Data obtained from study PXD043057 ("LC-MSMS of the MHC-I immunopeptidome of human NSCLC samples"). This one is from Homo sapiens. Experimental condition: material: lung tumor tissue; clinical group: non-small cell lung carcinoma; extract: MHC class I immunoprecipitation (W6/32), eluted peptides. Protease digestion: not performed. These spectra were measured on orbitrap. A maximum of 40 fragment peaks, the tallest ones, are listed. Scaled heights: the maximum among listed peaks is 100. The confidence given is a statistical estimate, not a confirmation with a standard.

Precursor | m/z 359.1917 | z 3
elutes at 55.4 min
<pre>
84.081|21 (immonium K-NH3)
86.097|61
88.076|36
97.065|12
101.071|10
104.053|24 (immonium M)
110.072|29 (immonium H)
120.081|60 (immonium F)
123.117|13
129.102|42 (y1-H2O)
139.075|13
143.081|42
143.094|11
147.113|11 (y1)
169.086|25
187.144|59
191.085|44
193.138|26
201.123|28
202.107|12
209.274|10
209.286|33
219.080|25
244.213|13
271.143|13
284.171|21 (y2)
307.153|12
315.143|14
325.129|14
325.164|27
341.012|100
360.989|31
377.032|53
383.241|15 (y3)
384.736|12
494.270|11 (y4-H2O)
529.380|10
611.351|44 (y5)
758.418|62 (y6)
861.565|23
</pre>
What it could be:
1. VSMFVEVHK (99%)
Mods: none | Molecular formula: C49H78N12O13S | Theoretical neutral mass: 1074.5532 Da | Precursor error: +0.1 ppm | Precursor neutral mass: 1074.553 Da | Order taken from the database: V1-M3, V5-E6